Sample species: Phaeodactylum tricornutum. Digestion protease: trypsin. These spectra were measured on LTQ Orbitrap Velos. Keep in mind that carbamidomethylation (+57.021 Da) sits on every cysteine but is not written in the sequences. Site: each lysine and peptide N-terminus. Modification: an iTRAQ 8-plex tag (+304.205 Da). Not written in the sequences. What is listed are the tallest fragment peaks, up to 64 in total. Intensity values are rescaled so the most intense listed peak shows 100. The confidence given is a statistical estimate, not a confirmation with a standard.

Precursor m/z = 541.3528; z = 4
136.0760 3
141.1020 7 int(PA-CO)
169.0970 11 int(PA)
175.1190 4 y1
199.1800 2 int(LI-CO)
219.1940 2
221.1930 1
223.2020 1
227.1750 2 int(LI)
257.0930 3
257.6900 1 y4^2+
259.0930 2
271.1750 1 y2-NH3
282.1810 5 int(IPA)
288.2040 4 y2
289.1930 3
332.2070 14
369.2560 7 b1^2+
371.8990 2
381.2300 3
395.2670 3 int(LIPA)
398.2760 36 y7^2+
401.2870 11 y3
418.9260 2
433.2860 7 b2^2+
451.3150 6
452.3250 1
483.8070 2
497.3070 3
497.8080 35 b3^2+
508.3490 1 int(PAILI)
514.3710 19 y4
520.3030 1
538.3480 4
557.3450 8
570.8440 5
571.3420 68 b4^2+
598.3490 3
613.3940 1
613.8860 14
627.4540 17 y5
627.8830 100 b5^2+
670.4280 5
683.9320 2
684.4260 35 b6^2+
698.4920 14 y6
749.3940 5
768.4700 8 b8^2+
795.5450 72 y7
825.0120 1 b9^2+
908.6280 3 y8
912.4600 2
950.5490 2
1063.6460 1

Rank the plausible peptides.
KQEFLIPAILILR
Est. probability: 0.99

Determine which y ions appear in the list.
y1, y2, y3, y4, y5, y6, y7 and y8.